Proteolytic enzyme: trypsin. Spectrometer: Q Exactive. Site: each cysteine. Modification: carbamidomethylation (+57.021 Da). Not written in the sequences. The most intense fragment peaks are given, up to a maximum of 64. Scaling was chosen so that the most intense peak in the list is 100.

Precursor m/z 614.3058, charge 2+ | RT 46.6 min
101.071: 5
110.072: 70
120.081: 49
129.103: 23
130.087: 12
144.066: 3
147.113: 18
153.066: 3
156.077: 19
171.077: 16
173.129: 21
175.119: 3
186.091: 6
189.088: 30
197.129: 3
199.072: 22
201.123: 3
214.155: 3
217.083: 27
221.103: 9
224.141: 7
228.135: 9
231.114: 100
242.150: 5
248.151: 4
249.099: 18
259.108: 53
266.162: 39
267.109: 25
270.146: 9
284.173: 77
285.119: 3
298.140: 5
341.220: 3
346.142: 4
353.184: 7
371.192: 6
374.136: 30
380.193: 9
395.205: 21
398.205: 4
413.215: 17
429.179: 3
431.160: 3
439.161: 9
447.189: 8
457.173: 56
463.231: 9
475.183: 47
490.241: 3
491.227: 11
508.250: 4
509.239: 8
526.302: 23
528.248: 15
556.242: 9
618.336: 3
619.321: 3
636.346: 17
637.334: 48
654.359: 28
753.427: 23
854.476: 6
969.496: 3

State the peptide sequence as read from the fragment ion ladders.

At charge 2+, a precursor m/z of 614.3058 gives a neutral mass of 1226.597 Da.

y-ion ladder, read starting at the C-terminus, from H2O plus a proton (19.018):
y1 147.113: +128.095 = K
y2 284.173: +137.060 = H
y3 413.215: +129.042 = E
y4 526.302: +113.087 = L/I
y5 654.359: +128.057 = Q
y6 753.427: +99.068 = V
y7 854.476: +101.049 = T
y8 969.496: +115.020 = D
Gap between the last y ion and the whole peptide (MH+): 258.11 = residues left unassigned

b-ion series, N-terminus onward, starting at 1.007 (a proton):
b2 259.108: +258.101 = possibly E + E
b3 374.136: +115.028 = D
b4 475.183: +101.047 = T

What the steps support is <gap 258.101>DTVQLEHK; they leave the rest open. I and L are not distinguished.

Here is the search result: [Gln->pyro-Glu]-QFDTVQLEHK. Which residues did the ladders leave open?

The gap of 258.101 is [Gln->pyro-Glu]-QF, calculated 258.100.
The peptide's calculated mass is 1226.593 Da.

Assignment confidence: firm, 99%
Assignments:
y1: 147.113
y2: 284.173
y3: 413.215
y4: 526.302
y5: 654.359
y6: 753.427
y7: 854.476
y8: 969.496
b2: 259.108
b3: 374.136
b4: 475.183
y1-18: 129.103
y1-17: 130.087
y2-18: 266.162
y3-18: 395.205
y5-18: 636.346
y5-17: 637.334
b4-18: 457.173
b5-18: 556.242
a2: 231.114
a3: 346.142
a4: 447.189
internal TV-28: 173.129
internal DT-28: 189.088
internal DT-18: 199.072
internal TV: 201.123
internal QL-28: 214.155
internal DT: 217.083
internal VQ: 228.135
internal QL: 242.150
internal EH-18: 249.099
internal EH: 267.109
internal VQL: 341.220
internal QLE-18: 353.184
internal QLE: 371.192
internal LEH: 380.193
internal QLEH: 508.250
Q immonium: 101.071
H immonium: 110.072
F immonium: 120.081